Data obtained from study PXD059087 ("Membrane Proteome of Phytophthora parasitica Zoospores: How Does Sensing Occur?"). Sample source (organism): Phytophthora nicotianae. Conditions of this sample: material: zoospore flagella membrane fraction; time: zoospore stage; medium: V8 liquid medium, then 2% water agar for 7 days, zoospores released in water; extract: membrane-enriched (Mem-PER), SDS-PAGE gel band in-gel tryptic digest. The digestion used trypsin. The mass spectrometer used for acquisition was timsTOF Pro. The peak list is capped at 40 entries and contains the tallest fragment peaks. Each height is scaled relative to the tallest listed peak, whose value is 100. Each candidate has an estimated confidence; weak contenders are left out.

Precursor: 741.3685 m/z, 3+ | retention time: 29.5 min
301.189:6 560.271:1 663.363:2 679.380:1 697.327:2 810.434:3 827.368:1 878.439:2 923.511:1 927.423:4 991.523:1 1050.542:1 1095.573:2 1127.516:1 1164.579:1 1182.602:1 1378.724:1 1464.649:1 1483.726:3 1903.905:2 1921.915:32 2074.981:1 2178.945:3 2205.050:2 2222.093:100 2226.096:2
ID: RPVFYFIGDSITEHGSDPGK (90%)
Elemental formula: C101H148N26O31; Monoisotopic mass: 2221.0804 Da; Backbone bonds with an ion: 9 of 19; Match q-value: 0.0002; Observed mass: 2221.084 Da; Stretches of unproven order: R1-Y5, G8-D9, T12-E13, G15-D17, P18-K20
Fragment matches:
| m/z | ion |
|---|---|
| 301.189 | y3 |
| 560.271 | y6 |
| 663.363 | b5 |
| 697.327 | y7 |
| 810.434 | b6 |
| 923.511 | b7 |
| 927.423 | y9 |
| 1095.573 | b9 |
| 1164.579 | b10-H2O |
| 1182.602 | b10 |
| 1378.724 | b12-H2O |
| 1903.905 | b17-H2O |
| 1921.915 | b17 |
| 2222.093 | p |